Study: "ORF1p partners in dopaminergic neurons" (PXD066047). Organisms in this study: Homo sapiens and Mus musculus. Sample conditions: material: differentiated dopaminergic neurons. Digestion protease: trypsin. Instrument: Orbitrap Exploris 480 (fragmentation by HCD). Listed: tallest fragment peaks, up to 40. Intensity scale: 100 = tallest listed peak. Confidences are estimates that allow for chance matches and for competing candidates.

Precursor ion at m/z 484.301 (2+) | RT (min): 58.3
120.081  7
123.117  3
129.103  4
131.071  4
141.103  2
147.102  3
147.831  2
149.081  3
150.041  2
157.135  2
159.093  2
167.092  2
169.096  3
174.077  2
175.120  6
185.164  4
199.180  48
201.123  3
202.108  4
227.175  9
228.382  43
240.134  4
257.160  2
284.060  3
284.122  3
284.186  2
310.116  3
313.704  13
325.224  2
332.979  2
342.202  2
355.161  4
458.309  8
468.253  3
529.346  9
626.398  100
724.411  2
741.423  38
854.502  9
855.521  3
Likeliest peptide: LLDAPLLGR
Conf.: 0.75
Also possible: LLDPALLGR 0.20
Neutral mass: 966.587 Da
Peak identities (first sequence):
y1 175.120
y4 458.309
y6 626.398
y6^2+ 313.704
y7 741.423
y8 854.502
b2 227.175
b3 342.202
a2 199.180
AP-CO internal 141.103
AP internal 169.096
DAP internal 284.122